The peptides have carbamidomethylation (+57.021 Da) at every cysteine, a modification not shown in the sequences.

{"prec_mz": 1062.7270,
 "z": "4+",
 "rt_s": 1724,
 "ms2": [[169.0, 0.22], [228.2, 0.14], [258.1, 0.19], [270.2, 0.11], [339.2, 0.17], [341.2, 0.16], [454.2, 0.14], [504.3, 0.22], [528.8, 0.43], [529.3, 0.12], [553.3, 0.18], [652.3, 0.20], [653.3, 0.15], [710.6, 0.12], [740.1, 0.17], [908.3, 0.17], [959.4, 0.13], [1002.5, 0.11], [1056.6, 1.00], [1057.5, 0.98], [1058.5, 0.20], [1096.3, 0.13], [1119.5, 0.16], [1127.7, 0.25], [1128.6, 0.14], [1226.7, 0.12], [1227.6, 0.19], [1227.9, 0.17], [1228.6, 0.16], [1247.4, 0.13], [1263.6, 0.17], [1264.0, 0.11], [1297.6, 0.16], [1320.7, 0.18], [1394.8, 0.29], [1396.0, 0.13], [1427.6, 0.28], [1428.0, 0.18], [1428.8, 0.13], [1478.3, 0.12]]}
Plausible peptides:
* VKLDDDSDDDEESKEGQESSSSAANTNPAVAPPCVVVEEK: 0.90
PTMs: only the fixed ones | Precursor error: -0.7 ppm | Bond coverage: 9 of 39 | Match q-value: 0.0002 | Protein match: Splicing factor, suppressor of white-apricot homolog (SFSWAP, Q12872) | Protein's organism: Homo sapiens | Stretches of unproven order: V1-K2, D4-N27, P33-V36, V37-K40
Ion assignments:
b2: 228.2
y2-18: 258.1
b3: 341.2
y4: 504.3
y9^2: 528.8
b5-18: 553.3
y8: 959.4
y9: 1056.6
y10: 1127.7
y10 M+1: 1128.6
y11: 1226.7
b23^2 or y24-17^2: 1227.9
y12: 1297.6
y13: 1394.8
y13 M+1: 1396.0
b27^2: 1427.6

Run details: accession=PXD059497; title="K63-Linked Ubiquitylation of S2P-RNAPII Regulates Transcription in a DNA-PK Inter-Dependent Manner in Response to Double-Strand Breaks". The sample was obtained from Homo sapiens. Digestion was done with trypsin. Fragmentation was carried out by HCD, with Orbitrap Fusion Lumos as the instrument. The fragment scans are low resolution (about ±0.5 m/z).